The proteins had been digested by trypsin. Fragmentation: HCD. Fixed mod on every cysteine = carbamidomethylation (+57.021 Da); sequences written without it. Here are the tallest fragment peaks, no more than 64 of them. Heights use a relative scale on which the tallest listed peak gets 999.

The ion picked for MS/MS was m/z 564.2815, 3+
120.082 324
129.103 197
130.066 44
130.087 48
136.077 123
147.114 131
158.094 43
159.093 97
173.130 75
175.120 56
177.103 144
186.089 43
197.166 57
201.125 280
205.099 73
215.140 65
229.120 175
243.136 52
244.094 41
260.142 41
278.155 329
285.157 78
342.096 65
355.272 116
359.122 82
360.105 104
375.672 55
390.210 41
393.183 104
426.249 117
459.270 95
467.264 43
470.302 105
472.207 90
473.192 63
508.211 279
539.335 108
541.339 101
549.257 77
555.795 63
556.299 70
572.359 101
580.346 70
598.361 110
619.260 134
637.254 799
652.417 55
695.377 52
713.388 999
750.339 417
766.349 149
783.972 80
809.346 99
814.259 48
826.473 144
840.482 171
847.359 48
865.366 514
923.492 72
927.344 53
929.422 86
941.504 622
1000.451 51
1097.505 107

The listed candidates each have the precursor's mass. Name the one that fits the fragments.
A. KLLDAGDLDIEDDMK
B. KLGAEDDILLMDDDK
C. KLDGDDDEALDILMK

A fits best.

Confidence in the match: 99%
Annotation: 129.103 (y1-H2O); 130.087 (y1-NH3); 147.114 (y1); 201.125 (int(LD-CO)); 215.140 (int(IE-CO)); 229.120 (int(LD)); 243.136 (int(IE)); 244.094 (int(DAG)); 278.155 (y2); 342.096 (int(EDD-H2O)); 355.272 (b3); 359.122 (int(DAGD)); 360.105 (int(EDD)); 375.672 (y6++); 393.183 (y3); 470.302 (b4); 473.192 (int(DIED)); 508.211 (y4); 541.339 (b5); 580.346 (b6-H2O); 598.361 (b6); 637.254 (y5); 695.377 (b7-H2O); 713.388 (b7); 750.339 (y6); 826.473 (b8); 847.359 (y7-H2O); 865.366 (y7); 923.492 (b9-H2O); 941.504 (b9)